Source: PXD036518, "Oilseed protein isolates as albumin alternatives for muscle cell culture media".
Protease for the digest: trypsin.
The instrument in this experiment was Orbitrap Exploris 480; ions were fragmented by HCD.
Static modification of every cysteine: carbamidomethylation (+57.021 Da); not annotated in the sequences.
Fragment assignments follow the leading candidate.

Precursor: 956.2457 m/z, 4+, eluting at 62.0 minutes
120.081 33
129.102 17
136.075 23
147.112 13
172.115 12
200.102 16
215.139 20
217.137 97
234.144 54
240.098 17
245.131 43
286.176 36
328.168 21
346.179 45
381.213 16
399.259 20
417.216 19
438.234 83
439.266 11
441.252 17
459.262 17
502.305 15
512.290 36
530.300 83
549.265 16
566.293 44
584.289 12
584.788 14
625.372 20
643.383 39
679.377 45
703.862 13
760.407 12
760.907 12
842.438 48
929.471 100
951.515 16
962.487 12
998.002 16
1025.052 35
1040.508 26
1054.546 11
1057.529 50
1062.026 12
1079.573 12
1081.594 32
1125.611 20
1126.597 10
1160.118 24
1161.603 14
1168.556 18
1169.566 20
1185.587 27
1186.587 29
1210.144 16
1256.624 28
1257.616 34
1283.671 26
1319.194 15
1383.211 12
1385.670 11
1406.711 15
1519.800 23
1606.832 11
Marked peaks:
mz,ion
147.11,y1 +K
234.14,y2 +S
381.21,y3 +F
438.23,y4 +G
566.29,y5 +Q
679.38,y6 +L
842.44,y7 +Y
929.47,y8 +S
1057.53,y9 +Q
1185.59,y10 +Q
1256.62,y11 +A
1385.67,y12 +Q(deam)
245.13,b2 +MI
346.18,b3 +T
459.26,b4 +L
530.30,b5 +A
643.38,b6 +I
951.52,b17^2
1025.05,b18^2 +F
1081.59,b19^2 +L
1283.67,b23^2
1319.19,b24^2 +A
1383.21,b25^2 +Q
129.10,y1-18
549.27,y5-17
1040.51,y9-17
1168.56,y10-17
584.29,y10-18^2
584.79,y10-17^2
328.17,b3-18
441.25,b4-18
512.29,b5-18
625.37,b6-18
1160.12,b21-17^2
1210.14,b22-18^2
217.14,a2
502.31,a5
200.10,int(AQ)
215.14,int(IT)
286.18,int(TLA)
399.26,int(ITLA)
439.27,int(PVNK)
120.08,imm. F
136.08,imm. Y
1169.57,y10-17 13C
1186.59,y10 13C
Sequence: MITLAIPVNKPGRFESFFLSSTQ(deam)AQQSYLQGFSK (95%)
Calculated monoisotopic mass: 3820.9498 Da
Error: +1.0 ppm
Bonds covered: 20 of 33
Order not shown by the fragments: M1-I2, P7-F17, S20-T22